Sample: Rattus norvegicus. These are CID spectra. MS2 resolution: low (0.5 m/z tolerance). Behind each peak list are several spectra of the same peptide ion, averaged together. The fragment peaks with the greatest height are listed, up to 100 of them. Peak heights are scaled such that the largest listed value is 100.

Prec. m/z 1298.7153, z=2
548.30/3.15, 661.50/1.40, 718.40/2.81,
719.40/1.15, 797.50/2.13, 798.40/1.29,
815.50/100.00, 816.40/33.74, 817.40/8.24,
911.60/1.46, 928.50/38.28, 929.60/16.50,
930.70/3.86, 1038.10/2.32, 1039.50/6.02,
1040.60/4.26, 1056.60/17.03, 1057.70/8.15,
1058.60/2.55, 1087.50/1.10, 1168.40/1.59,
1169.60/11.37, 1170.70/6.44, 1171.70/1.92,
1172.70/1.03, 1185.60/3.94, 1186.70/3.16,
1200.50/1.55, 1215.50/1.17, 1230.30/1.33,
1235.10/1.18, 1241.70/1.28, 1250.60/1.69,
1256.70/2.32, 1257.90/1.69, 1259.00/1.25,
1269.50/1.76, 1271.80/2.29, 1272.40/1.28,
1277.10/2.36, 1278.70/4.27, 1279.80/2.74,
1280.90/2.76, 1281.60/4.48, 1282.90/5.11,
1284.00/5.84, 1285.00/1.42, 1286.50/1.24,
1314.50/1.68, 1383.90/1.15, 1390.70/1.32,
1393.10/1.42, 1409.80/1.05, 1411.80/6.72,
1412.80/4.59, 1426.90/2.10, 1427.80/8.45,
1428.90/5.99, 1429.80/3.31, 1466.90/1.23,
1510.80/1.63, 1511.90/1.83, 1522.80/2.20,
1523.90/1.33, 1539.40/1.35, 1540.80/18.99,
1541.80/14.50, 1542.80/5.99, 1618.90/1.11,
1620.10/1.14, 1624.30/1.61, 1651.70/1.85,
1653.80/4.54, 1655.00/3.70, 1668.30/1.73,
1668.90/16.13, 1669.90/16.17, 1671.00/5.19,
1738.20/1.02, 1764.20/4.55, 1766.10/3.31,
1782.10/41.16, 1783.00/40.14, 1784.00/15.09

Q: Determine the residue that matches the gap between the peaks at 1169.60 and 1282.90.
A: A difference of 113.30 is observed; it matches leucine or isoleucine (L/I), residue mass 113.08.

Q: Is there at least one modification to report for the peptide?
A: Negative.

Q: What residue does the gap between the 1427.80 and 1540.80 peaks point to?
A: Taking the difference yields 113.00, in agreement with leucine or isoleucine (L/I), residue mass 113.08.

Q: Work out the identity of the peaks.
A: 548.30 y_4, 718.40 y_6, 815.50 y_7, 928.50 y_8, 1056.60 y_9, 1169.60 y_10, 1282.90 y_11, 1411.80 y_12, 1185.60 b_10, 1427.80 b_12, 1540.80 b_13, 1668.90 b_14, 1782.10 b_15, 797.50 y_7-H2O, 1039.50 y_9-NH3, 1522.80 b_13-H2O, 1764.20 b_15-H2O, 719.40 y_6 isotope, 816.40 y_7 isotope, 929.60 y_8 isotope, 1040.60 y_9-NH3 isotope, 1057.70 y_9 isotope, 1170.70 y_10 isotope, 1186.70 b_10 isotope, 1412.80 y_12 isotope, 1428.90 b_12 isotope, 1541.80 b_13 isotope, 1669.90 b_14 isotope, 1783.00 b_15 isotope

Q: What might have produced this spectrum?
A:
#1 LYDIILQNLVELLQLPGLEEDR, probability 0.99

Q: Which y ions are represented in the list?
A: y4, y6, y7, y8, y9, y10, y11 and y12.

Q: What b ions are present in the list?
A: b10, b12, b13, b14 and b15.

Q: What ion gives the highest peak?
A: Ion: y_7. m/z: 815.50. Corresponds to the last 7 residues (PGLEEDR), charge 1+.